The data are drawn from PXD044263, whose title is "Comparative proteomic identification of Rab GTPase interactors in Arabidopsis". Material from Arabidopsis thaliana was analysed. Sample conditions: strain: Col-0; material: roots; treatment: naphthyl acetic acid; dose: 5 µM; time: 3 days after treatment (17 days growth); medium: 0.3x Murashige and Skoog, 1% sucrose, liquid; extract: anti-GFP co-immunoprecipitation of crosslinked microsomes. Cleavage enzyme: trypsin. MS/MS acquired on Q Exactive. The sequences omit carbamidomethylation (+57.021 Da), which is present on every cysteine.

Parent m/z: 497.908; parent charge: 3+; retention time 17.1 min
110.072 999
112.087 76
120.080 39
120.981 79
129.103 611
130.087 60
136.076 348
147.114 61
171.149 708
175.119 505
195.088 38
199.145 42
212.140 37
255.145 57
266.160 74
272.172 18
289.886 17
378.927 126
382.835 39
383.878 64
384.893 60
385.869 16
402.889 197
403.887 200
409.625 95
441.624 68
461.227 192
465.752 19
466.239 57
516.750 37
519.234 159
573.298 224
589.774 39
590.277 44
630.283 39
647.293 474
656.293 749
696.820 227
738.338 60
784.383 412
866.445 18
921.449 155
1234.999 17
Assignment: VVDEQHKHCSPR [0.99]
Modified residues: only the fixed ones; Elemental formula: C61H98N22O20S; Calculated mass: 1490.7048 Da; Share of listed intensity explained: 66%; Precursor neutral mass: 1490.702 Da
Peak labels: imm H = 110.072; imm R-NH3 = 112.087; a2 = 171.149; y1 = 175.119; b2 = 199.145; y2-NH3 = 255.145; int. HK = 266.160; y2 = 272.172; y7(2+) = 461.227; y8-NH3(2+) = 516.750; y4 = 519.234; y9(2+) = 589.774; y9(2+) iso1 = 590.277; y10(2+) = 647.293; y5 = 656.293; y11(2+) = 696.820; y6 = 784.383; y7 = 921.449